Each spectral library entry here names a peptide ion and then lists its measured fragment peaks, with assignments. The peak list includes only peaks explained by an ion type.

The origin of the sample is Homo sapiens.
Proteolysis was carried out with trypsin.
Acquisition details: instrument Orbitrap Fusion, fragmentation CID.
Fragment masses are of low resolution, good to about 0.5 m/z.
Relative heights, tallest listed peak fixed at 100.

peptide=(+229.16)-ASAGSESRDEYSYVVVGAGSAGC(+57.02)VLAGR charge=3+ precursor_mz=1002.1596
(546.0, 14) b9²⁺
(732.3, 25) y7 or b6
(735.6, 11) b12²⁺
(803.2, 18) y8
(817.2, 46) b13²⁺
(866.6, 88) b14²⁺
(890.3, 8) y9
(891.4, 4) y9+i
(916.3, 100) b15²⁺
(947.3, 23) y10
(948.3, 13) y10+i
(965.8, 58) b16²⁺
(1018.2, 11) y11
(1019.3, 6) y11+i
(1029.9, 16) b18²⁺
(1057.9, 11) b19²⁺
(1075.3, 43) y12
(1076.3, 27) y12+i
(1137.3, 48) y22²⁺ or b21²⁺
(1165.6, 4) b22²⁺
(1174.3, 26) y13
(1175.4, 17) y13+i
(1273.5, 19) y14 or y25²⁺
(1295.3, 5) b24²⁺
(1351.6, 4) b25²⁺
(1352.4, 10) y27²⁺
(1372.7, 5) y15
(1387.4, 10) b26²⁺
(1415.6, 10) b27²⁺
ID confidence: 0.99